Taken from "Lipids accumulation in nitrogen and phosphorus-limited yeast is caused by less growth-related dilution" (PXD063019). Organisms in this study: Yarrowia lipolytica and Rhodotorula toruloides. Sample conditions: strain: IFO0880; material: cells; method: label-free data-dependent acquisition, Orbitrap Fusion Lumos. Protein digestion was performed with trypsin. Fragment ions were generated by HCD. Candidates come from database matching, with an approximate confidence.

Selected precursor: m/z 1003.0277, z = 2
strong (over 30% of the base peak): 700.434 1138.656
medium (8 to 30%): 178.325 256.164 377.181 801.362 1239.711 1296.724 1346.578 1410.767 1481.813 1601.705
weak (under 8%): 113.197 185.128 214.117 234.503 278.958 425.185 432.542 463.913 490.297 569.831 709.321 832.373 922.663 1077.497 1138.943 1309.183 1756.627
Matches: {"VNYFANGTPQNVPITTLR": "confident"}
Formula: C90H141N25O27
Theoretical neutral mass: 2004.0429 Da
Precursor error: -1.0 ppm
Explained intensity: 65%
Bonds covered: 9 of 17
Order not shown by the fragments: V1-N2, P9-V12, P13-I14, T15-R18
Fragment matches: 490.297 [y4] | 700.434 [y6 +PI] | 1138.656 [y10] | 569.831 [y10++] | 1239.711 [y11 +T] | 1296.724 [y12 +G] | 1410.767 [y13 +N] | 1481.813 [y14 +A] | 214.117 [b2 +VN] | 377.181 [b3 +Y]